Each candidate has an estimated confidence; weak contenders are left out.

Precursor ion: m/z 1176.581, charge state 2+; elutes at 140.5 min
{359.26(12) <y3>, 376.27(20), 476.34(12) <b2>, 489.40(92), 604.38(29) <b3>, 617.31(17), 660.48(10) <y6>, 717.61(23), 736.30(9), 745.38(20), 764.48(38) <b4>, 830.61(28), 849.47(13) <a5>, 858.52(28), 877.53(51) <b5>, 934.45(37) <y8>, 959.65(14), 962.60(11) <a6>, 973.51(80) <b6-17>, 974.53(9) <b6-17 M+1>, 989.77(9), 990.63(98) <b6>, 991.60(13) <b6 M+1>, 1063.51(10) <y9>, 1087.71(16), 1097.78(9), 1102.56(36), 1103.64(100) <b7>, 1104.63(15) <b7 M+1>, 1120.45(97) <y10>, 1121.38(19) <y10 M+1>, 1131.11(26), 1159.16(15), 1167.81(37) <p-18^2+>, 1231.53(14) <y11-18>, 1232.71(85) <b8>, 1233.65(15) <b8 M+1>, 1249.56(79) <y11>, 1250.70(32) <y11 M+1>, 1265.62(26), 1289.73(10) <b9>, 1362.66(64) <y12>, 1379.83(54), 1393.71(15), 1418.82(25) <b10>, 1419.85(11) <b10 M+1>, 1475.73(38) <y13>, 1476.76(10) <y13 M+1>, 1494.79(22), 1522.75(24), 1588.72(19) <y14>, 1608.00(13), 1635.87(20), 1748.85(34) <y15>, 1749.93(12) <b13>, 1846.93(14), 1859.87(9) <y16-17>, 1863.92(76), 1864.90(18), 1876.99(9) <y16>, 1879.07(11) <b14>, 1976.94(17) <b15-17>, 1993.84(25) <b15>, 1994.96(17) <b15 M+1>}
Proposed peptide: [+229.1629]-VFQC[+57.0215]LLIEGENC[+57.0215]GEDALR
How sure: near certain
Molecular formula: C97[13C]4H163N26[15N]O33S2; Explained intensity: 66%; Bond coverage: 13 of 17; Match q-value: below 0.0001; From protein: S-adenosylmethionine-dependent nucleotide dehydratase RSAD2 (RSAD2, Q8WXG1); Residues: 247-264; Taxon: Homo sapiens; Neutral mass: 2351.147 Da

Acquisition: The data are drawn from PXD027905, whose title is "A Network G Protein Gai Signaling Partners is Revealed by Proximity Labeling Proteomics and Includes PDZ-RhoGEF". Organism of origin: Homo sapiens. Digestion of the proteins employed trypsin. Which instrument and fragmentation? Orbitrap Fusion and CID. Fragment tolerance: 0.5 m/z.